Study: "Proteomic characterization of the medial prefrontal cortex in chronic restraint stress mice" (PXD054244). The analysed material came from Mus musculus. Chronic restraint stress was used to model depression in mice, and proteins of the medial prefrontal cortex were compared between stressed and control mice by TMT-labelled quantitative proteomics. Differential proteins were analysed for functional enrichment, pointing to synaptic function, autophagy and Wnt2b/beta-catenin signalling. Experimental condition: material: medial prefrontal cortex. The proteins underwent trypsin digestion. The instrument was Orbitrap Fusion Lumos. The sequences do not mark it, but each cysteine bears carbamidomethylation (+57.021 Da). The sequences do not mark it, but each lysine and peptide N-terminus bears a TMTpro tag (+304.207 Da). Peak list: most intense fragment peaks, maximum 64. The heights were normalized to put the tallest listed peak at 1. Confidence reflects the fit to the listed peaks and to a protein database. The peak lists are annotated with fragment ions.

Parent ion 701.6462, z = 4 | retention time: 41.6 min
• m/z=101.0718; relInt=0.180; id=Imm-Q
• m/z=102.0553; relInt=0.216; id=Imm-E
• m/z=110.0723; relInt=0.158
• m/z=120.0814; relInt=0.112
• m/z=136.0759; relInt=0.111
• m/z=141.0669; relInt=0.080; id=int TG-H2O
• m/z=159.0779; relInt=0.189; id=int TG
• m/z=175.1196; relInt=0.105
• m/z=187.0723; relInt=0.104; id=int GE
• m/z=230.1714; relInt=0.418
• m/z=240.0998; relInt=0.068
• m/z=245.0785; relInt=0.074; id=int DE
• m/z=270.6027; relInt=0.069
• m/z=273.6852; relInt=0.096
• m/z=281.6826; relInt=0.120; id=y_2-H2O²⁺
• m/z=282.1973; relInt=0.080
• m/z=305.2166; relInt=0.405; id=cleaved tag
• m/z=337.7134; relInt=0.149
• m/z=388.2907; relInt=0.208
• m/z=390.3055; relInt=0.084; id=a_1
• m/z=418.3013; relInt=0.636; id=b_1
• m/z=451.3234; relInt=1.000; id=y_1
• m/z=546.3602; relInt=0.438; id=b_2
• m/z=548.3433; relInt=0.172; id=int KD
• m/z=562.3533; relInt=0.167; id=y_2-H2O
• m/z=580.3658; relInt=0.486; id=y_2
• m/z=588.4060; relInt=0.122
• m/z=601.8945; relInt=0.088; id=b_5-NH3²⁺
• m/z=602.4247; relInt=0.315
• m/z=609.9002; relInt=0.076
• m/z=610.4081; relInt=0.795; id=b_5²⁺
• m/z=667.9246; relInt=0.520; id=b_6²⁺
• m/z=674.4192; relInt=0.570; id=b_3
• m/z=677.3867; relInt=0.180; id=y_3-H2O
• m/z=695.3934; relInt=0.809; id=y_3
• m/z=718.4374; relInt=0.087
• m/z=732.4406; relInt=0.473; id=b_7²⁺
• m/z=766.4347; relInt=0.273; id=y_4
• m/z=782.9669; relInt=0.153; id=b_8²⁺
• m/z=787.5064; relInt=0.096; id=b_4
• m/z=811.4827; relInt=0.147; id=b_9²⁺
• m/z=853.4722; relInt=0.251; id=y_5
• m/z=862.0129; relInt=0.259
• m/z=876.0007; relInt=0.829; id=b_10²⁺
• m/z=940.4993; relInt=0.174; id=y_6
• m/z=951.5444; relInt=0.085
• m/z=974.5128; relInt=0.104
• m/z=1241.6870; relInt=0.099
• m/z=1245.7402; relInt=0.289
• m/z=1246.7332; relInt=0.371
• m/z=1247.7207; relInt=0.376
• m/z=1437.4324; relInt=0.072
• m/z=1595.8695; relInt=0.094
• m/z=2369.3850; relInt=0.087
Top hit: LQQLKDETGELSSADEK
P(correct): 0.99
Monoisotopic mass: 2802.5433 Da
Mass error: +4.4 ppm
Backbone bonds with an ion: 16 of 16
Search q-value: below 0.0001
Protein: Regulator of nonsense transcripts 1 (Upf1, Q9EPU0)
Position in protein: 583-599